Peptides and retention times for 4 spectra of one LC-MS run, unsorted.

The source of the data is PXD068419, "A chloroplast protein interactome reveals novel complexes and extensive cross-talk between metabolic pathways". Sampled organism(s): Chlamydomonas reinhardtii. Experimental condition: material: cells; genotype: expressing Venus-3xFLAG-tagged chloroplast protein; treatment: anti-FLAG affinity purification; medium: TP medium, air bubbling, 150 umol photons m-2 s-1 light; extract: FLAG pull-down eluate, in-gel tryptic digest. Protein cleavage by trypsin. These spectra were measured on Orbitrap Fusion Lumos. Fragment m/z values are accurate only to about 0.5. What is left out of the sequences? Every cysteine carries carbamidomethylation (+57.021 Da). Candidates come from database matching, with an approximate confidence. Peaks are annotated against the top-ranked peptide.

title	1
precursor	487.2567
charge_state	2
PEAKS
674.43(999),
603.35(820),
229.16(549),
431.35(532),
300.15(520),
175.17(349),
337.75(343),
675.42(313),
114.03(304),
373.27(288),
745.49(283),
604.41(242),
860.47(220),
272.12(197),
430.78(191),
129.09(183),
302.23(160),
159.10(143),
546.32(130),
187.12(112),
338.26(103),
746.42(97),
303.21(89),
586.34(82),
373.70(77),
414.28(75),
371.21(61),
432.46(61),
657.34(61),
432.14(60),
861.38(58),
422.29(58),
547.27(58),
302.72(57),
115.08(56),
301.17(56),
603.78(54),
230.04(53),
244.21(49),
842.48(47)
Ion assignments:
y1: 175.17
y2: 303.21
y3: 431.35
y4: 546.32
y5: 603.35
y5²⁺: 302.23
y6: 674.43
y6²⁺: 337.75
y7: 745.49
y7²⁺: 373.27
y8: 860.47
y8²⁺: 430.78
b1: 114.03
b2: 229.16
b3: 300.15
b4: 371.21
y3-NH3: 414.28
y5-NH3: 586.34
y6-NH3: 657.34
y8-H2O: 842.48
a3: 272.12
y4 iso1: 547.27
y6 iso1: 675.42
y7 iso1: 746.42
y8 iso1: 861.38
Potential peptides:
  (+42.01)-ADAAGDKKR (99%)
Recorded at 19.1 min

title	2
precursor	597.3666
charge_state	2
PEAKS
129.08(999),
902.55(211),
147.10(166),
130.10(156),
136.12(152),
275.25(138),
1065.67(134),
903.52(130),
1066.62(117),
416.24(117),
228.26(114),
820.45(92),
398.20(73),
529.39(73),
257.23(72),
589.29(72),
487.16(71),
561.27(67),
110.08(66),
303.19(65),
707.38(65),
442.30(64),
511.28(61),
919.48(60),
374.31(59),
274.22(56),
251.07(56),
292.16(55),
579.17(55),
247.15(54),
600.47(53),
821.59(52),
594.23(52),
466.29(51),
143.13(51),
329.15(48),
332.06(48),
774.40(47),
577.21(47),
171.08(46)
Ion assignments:
y1: 147.10
y2: 275.25
y3: 374.31
y5: 600.47
y8: 902.55
y9: 1065.67
b2: 292.16
b5: 594.23
b6: 707.38
b7: 820.45
b8: 919.48
y1-H2O: 129.08
y2-H2O: 257.23
b2-H2O: 274.22
b5-NH3: 577.21
immonium Y: 136.12
b7 iso1: 821.59
y8 iso1: 903.52
Potential peptides:
  KYSNTLIVKK (99%)
Recorded at 22.8 min

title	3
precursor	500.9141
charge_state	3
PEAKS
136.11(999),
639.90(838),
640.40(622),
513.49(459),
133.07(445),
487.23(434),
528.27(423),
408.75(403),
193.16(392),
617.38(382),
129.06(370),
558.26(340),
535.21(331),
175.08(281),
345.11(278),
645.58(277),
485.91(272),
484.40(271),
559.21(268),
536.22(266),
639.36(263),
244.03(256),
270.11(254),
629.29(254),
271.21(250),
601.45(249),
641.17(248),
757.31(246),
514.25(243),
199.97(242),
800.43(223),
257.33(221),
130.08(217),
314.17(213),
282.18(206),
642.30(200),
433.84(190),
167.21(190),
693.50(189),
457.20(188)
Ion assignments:
y1: 175.08
y4: 487.23
y5: 558.26
y6: 629.29
b3: 199.97
b8: 757.31
Potential peptides:
  AAGVVDEDDAAALQR (99%)
Recorded at 27.0 min

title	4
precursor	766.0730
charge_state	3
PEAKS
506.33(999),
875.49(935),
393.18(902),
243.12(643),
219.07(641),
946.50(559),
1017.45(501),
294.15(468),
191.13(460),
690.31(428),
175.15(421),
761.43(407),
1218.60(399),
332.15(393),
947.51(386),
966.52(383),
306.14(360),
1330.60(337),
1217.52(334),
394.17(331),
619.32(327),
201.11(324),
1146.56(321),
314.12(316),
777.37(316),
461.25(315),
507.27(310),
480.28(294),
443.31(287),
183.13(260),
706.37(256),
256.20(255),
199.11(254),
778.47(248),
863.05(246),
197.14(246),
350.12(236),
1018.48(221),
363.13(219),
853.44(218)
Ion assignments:
y1: 175.15
y2: 306.14
y4: 506.33
y5: 619.32
y6: 690.31
y7: 761.43
y8: 875.49
y9: 946.50
y10: 1017.45
y11: 1146.56
y12: 1217.52
y13: 1330.60
b2: 219.07
b3: 332.15
b4: 461.25
b9: 966.52
y14-H2O²⁺: 706.37
b2-H2O: 201.11
b3-H2O: 314.12
b4-H2O: 443.31
a2: 191.13
y17-NH3²⁺ or y17-H2O²⁺: 853.44
y4 iso1: 507.27
y9 iso1: 947.51
y10 iso1: 1018.48
Potential peptides:
  SMLELPPVVLAEAANAALAEMR (99%)
Recorded at 38.9 min